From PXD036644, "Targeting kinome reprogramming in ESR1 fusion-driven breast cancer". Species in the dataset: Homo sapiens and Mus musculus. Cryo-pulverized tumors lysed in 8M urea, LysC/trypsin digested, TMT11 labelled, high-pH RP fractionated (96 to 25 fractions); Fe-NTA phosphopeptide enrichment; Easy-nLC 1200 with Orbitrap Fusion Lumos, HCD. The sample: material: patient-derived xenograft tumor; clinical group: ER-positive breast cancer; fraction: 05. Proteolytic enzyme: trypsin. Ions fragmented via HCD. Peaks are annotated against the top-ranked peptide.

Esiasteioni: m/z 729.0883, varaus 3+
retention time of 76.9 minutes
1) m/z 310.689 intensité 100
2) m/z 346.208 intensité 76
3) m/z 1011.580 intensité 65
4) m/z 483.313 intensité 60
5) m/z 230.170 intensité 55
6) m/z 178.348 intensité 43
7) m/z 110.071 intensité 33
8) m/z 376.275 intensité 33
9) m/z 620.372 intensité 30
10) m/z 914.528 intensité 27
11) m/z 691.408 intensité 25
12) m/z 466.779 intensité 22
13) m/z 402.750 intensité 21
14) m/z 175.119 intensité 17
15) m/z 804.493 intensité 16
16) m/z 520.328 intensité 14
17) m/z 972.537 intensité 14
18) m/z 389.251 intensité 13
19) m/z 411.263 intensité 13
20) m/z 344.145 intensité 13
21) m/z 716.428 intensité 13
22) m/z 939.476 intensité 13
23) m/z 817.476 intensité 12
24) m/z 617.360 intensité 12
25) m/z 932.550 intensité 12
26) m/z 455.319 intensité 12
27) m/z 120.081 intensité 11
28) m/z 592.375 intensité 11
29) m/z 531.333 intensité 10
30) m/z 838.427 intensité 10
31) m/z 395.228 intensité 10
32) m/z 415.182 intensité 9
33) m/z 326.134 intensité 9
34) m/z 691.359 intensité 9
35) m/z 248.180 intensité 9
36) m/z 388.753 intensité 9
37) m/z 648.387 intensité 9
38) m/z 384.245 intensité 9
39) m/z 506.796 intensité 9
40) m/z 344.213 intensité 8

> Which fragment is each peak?
175.119 y1 +R
389.251 y3 +TL
617.360 y5 +VE
716.428 y6 +V
817.476 y7 +T
914.528 y8 +P
1011.580 y9 +P
384.245 b2 +[+229.1629]-PG
483.313 b3 +V
620.372 b4 +H
310.689 b4^2
691.408 b5 +A
346.208 b5^2
804.493 b6 +L
402.750 b6^2
932.550 b7 +Q
466.779 b7^2
455.319 a3
592.375 a4
395.228 int(PPTV)
110.071 immonium H
230.170 tag ion

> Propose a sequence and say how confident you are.
[+229.1629]-PGVHALQLEPPTVVETLR
Confidence: firm
Also possible: none close

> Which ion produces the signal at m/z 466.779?
That peak, m/z 466.779, is b7^2: the first 7 residues (PGVHALQ), charge 2+.

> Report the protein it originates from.
1-phosphatidylinositol 4,5-bisphosphate phosphodiesterase beta-3 (PLCB3, Q01970, Homo sapiens), residues 6 to 23; it is shared, with other genes numbering 1.